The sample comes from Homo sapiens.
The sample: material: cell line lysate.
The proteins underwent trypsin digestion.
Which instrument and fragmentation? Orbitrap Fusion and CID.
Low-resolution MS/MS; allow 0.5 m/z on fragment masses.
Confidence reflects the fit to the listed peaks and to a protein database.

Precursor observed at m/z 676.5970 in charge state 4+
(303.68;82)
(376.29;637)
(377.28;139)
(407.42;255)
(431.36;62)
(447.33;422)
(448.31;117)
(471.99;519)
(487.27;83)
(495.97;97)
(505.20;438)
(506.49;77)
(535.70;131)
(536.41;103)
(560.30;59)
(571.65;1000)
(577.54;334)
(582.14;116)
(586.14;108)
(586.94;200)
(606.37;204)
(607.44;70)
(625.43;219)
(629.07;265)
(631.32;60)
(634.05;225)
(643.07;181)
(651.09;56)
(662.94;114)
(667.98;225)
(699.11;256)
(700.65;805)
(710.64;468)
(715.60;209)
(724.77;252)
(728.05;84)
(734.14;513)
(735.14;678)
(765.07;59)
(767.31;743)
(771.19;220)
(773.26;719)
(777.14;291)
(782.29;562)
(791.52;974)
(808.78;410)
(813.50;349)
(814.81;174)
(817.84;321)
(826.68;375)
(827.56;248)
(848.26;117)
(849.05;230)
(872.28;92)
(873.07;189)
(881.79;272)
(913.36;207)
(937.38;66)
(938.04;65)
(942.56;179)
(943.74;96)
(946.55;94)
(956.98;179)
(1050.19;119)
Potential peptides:
- (tmt)-VEEILEQADYLYESGETEK(tmt) (confidence 0.99)
Modifications: a TMT 6/10/11-plex tag on the N-terminus and a TMT 6/10/11-plex tag on K19; Molecular formula: C114[13C]8H189N23[15N]2O43; Monoisotopic mass: 2702.3580 Da; Matched intensity: 36%; Protein match: Regulator of microtubule dynamics protein 1 (RMDN1, Q96DB5); Protein positions: 83-101; Protein's organism: Homo sapiens; Precursor neutral mass: 2702.359 Da; Order not fixed by the main ion series: V1-L5, Y12-E13, S14-G15
Annotation:
(303.68;82) y(3)(2+)
(376.29;637) y(1)
(377.28;139) y(1) isotope
(407.42;255) unassigned
(431.36;62) unassigned
(447.33;422) unassigned
(448.31;117) unassigned
(471.99;519) unassigned
(487.27;83) y(2)-H2O
(495.97;97) unassigned
(505.20;438) y(2)
(506.49;77) unassigned
(535.70;131) unassigned
(536.41;103) unassigned
(560.30;59) unassigned
(571.65;1000) unassigned
(577.54;334) unassigned
(582.14;116) unassigned
(586.14;108) unassigned
(586.94;200) unassigned
(606.37;204) y(3)
(607.44;70) y(3) isotope
(625.43;219) unassigned
(629.07;265) b(9)(2+)
(631.32;60) unassigned
(634.05;225) unassigned
(643.07;181) y(9)(2+)
(651.09;56) unassigned
(662.94;114) unassigned
(667.98;225) unassigned
(699.11;256) unassigned
(700.65;805) unassigned
(710.64;468) b(10)(2+)
(715.60;209) unassigned
(724.77;252) y(10)(2+)
(728.05;84) unassigned
(734.14;513) unassigned
(735.14;678) y(4)
(765.07;59) unassigned
(767.31;743) b(11)(2+)
(771.19;220) unassigned
(773.26;719) unassigned
(777.14;291) unassigned
(782.29;562) y(11)(2+)
(791.52;974) unassigned
(808.78;410) unassigned
(813.50;349) b(5)
(814.81;174) unassigned
(817.84;321) y(12)(2+)
(826.68;375) unassigned
(827.56;248) unassigned
(848.26;117) unassigned
(849.05;230) unassigned
(872.28;92) unassigned
(873.07;189) unassigned
(881.79;272) y(13)(2+)
(913.36;207) b(13)(2+)
(937.38;66) unassigned
(938.04;65) unassigned
(942.56;179) b(6)
(943.74;96) b(6) isotope
(946.55;94) unassigned
(956.98;179) unassigned
(1050.19;119) unassigned